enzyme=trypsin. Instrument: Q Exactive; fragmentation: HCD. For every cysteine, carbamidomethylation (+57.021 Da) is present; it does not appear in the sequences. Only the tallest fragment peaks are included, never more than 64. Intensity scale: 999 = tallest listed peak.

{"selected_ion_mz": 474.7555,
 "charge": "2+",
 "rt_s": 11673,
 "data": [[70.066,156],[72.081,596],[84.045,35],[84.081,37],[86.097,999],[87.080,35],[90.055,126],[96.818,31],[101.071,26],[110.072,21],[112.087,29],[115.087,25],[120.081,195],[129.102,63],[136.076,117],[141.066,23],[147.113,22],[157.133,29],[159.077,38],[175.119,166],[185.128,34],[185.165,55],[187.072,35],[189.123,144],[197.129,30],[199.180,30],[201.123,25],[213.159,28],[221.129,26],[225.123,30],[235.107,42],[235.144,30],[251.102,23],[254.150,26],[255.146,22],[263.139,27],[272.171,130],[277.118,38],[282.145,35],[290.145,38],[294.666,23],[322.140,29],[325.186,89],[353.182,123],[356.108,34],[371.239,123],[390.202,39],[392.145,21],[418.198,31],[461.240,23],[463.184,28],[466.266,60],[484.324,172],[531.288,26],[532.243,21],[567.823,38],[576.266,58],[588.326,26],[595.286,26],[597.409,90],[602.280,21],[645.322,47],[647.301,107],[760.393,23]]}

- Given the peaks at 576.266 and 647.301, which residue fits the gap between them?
  Between the peaks lies a gap of 71.035, matching alanine (A), for which the residue mass is 71.037.

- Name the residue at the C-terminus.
  A, alanine.

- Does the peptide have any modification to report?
  None to report.

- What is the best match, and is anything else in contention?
  ADFELALVA
Probability correct: 99%

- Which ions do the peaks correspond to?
  imm L/I 86.10
imm V 72.08
imm F 120.08
y2+ 189.12
y1+ 90.06
b6+ 647.30
b5+ 576.27
int(LV-CO) 185.17
int(FEL) 390.20
int(FE) 277.12
a2+ 159.08
imm E-H2O 84.05
b2+ 187.07
int(LA) 185.13
int(LA-CO) 157.13
b4+ 463.18
int(LV) 213.16
int(FELA) 461.24
b7+ 760.39
int(DFE) 392.15

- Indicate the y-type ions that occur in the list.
  y1 and y2.